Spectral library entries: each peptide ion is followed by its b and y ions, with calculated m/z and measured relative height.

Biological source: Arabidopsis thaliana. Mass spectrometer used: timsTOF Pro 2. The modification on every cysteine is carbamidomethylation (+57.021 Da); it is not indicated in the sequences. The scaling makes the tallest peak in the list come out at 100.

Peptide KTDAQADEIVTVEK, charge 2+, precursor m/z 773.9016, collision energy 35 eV
375.224: 100 "y3"; 476.271: 54 "y4";
544.273: 47 "b5"; 730.337: 59 "b7";
932.494: 30 "y8"; 972.463: 54 "b9";
1003.531: 36 "y9"; 1071.532: 62 "b10";
1131.589: 26 "y10"; 1400.690: 15 "b13"

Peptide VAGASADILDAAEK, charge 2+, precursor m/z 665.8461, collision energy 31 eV
228.134: 41 "b3"; 347.193: 75 "y3";
418.230: 90 "y4"; 457.241: 46 "b6";
533.257: 51 "y5"; 572.267: 54 "b7";
646.341: 69 "y6"; 685.352: 69 "b8";
759.425: 76 "y7"; 798.436: 77 "b9";
874.452: 65 "y8"; 945.489: 100 "y9";
1032.521: 57 "y10"; 1103.558: 39 "y11";
1160.579: 66 "y12"; 1231.616: 25 "y13"

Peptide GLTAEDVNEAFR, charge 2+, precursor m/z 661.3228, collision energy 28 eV
343.198: 75 "b4"; 393.224: 52 "y3";
472.240: 76 "b5"; 522.267: 83 "y4";
636.310: 100 "y5"; 735.378: 89 "y6";
850.405: 85 "y7"; 979.448: 45 "y8";
1000.458: 78 "b10"; 1050.485: 48 "y9";
1151.533: 7 "y10"

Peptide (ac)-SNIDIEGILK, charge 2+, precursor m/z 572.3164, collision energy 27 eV
260.197: 58 "y2"; 357.177: 54 "b3";
430.302: 61 "y4"; 559.345: 23 "y5";
585.288: 33 "b5"; 672.429: 45 "y6";
787.456: 100 "y7"; 900.540: 36 "y8"

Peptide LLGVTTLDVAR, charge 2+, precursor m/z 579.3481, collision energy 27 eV
573.336: 49 "y5"; 674.383: 76 "y6";
698.445: 41 "b7"; 775.431: 94 "y7";
874.499: 39 "y8"; 931.521: 100 "y9";
1044.605: 62 "y10"

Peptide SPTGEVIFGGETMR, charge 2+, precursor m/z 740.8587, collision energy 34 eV
472.204: 90 "b5"; 571.272: 58 "b6";
593.271: 100 "y5"; 650.293: 70 "y6";
684.356: 58 "b7"; 797.361: 62 "y7";
910.445: 61 "y8"; 1009.514: 54 "y9";
1138.556: 41 "y10"; 1195.578: 42 "y11"

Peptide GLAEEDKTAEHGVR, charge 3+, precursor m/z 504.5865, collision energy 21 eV
274.187: 29 "y2"; 331.209: 82 "y3";
371.193: 46 "b4"; 449.249: 48 "y8 2+";
468.268: 25 "y4"; 500.235: 57 "b5";
506.762: 81 "y9 2+"; 571.283: 92 "y10 2+";
591.275: 100 "b11 2+"; 597.310: 53 "y5";
615.262: 28 "b6"; 619.786: 73 "b12 2+";
635.805: 100 "y11 2+"; 668.347: 76 "y6";
671.323: 91 "y12 2+"; 769.395: 23 "y7";
844.405: 60 "b8"; 897.490: 61 "y8";
1044.484: 21 "b10"

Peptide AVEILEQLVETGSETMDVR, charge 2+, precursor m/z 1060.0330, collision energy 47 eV
300.155: 78 "b3"; 413.239: 25 "b4";
526.324: 50 "b5"; 621.302: 24 "y5";
655.366: 100 "b6"; 750.345: 58 "y6";
783.425: 76 "b7"; 837.377: 68 "y7";
894.399: 82 "y8"; 896.509: 73 "b8";
995.446: 78 "y9"; 995.577: 93 "b9";
1124.489: 58 "y10"; 1223.557: 27 "y11";
1225.667: 56 "b11"; 1336.641: 38 "y12";
1464.700: 47 "y13"; 1593.742: 62 "y14"

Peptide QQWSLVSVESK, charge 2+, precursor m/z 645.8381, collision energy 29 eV
363.187: 40 "y3"; 462.256: 49 "y4";
549.288: 44 "y5"; 648.356: 70 "y6";
761.440: 40 "y7"; 848.472: 100 "y8";
1034.552: 42 "y9"